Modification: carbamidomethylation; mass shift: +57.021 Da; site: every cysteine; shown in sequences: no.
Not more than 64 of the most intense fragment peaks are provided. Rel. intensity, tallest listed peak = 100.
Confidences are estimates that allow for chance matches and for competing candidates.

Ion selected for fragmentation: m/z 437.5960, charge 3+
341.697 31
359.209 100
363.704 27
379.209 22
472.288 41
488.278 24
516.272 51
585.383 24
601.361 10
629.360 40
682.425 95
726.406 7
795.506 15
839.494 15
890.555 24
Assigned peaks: 359.209 y3 | 363.704 b6^2 | 379.209 b3 | 472.288 y4 | 516.272 b4 | 585.383 y5 | 601.361 a5 | 629.360 b5 | 682.425 y6 | 726.406 b6 | 795.506 y7 | 839.494 b7
Top candidate: LQHHIPLIPSR
Estimated confidence: high
Precursor mass error: +3.3 ppm | Matched intensity: 85% | Bond coverage: 6 of 10 | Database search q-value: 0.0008 | Specificity: one end was not made by the enzyme

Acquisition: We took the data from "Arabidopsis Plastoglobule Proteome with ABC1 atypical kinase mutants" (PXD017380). organism=Arabidopsis thaliana. Conditions of this sample: strain: Col-0; time: 2.5 weeks growth; medium: soil, 16 hour photoperiod. Proteolytic enzyme: trypsin. Tandem mass spectra were obtained on Q Exactive.